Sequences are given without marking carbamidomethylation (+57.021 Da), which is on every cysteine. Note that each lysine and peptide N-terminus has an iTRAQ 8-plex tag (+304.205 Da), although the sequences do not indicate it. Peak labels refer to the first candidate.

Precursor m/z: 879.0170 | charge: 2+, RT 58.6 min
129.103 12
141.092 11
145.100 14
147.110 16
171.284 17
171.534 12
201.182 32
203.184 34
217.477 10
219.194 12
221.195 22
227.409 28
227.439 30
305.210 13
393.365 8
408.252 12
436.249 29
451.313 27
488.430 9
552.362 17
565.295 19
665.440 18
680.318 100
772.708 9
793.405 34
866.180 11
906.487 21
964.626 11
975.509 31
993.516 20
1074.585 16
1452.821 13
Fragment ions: {"y1": 451.313, "y2": 552.362, "y3": 665.440, "y6": 964.626, "b1": 436.249, "b2": 565.295, "b3": 680.318, "b4": 793.405, "b5": 906.487, "b6": 993.516, "b6-H2O": 975.509, "b7-H2O": 1074.585, "a1": 408.252, "cleaved tag": 305.210}
First choice: MEDILSVLTK
Reliability: 0.99
Lower-ranked matches: nothing close
Mods: only the fixed ones; Theoretical neutral mass: 1756.0266 Da; Error: -4.1 ppm; Intensity explained: 55%; Cleavages seen: 9 of 9; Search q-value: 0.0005; Measured neutral mass: 1756.019 Da

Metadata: Species sampled: Capra hircus. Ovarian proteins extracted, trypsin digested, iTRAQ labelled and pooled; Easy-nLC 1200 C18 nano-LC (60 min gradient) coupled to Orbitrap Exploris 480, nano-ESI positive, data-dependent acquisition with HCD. Conditions of this sample: strain: Anhui white goat; material: ovary; itraq mix: prepubertal and pubertal ovaries. Digestion: trypsin.